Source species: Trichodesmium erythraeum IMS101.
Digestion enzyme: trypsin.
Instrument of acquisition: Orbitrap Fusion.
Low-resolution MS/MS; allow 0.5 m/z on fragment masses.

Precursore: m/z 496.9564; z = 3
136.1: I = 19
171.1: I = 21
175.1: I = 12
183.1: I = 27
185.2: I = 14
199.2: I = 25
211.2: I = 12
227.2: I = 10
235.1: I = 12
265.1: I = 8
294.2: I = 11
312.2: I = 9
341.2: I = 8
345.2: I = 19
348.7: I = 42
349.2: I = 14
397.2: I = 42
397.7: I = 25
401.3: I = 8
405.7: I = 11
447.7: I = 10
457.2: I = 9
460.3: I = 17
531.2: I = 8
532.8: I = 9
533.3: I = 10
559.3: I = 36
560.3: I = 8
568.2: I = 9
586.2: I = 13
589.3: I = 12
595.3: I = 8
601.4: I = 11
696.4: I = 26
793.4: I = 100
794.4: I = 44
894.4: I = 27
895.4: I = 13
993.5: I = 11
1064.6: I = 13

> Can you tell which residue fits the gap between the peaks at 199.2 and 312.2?
The residue mass of leucine or isoleucine (L/I) is 113.1, which matches the gap of 113.0.

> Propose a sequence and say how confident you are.
TPILAVTPHVDVAR
Match probability: 99%

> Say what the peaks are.
171.1,a2
175.1,y1
199.2,b2
265.1,y7^3
294.2,b3-18
312.2,b3
345.2,y3
348.7,b7^2
397.2,y7^2 or b8^2
447.7,y8^2
460.3,y4
533.3,y10^2
559.3,y5
560.3,y5 iso1
589.3,y11^2
595.3,b6
696.4,y6 or b7
793.4,y7
794.4,y7 iso1
894.4,y8
895.4,y8 iso1
993.5,y9
1064.6,y10